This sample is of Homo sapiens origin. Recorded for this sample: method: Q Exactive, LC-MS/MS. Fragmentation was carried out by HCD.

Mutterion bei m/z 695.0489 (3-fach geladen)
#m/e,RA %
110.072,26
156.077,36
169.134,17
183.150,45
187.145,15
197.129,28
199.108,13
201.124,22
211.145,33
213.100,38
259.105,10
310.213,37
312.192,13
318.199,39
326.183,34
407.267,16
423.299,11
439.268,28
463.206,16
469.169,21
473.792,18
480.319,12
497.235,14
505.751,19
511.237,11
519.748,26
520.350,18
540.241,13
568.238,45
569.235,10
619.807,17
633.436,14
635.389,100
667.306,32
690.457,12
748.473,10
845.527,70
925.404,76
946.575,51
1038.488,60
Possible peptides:
1. TDDHVVSGNLVTPLPVILGH (99%)
Modified residues: none; Precursor error: +6.7 ppm; Share of listed intensity explained: 94%; Cleavages seen: 13 of 19; Protein match: All-trans-retinol dehydrogenase [NAD(+)] ADH1B (ADH1B, P00325); Location: 49-68; Observed mass: 2082.125 Da; Order not fixed by the main ion series: T1-H4, S7-N9, P15-V16
Labelled peaks: y(1) 156.077 | y(2) 213.100 | y(3) 326.183 | y(4) 439.268 | y(6) 635.389 | y(6)^2 318.199 | y(7) 748.473 | y(8) 845.527 | y(9) 946.575 | y(9)^2 473.792 | b(4) 469.169 | b(5) 568.238 | b(6) 667.306 | b(9) 925.404 | b(9)^2 463.206 | b(10) 1038.488 | b(10)^2 519.748 | b(12)^2 619.807 | b(10)-NH3^2 511.237 | a(5) 540.241 | internal PV-CO 169.134 | internal PL-CO 183.150 | internal PV 197.129 | internal TP 199.108 | internal VT 201.124 | internal PL 211.145 | internal SGN 259.105 | internal LPV 310.213 | internal TPL 312.192 | internal PLPV 407.267 | internal LPVI 423.299 | internal PVILG 480.319 | internal PLPVI 520.350 | internal PLPVIL 633.436 | imm. H 110.072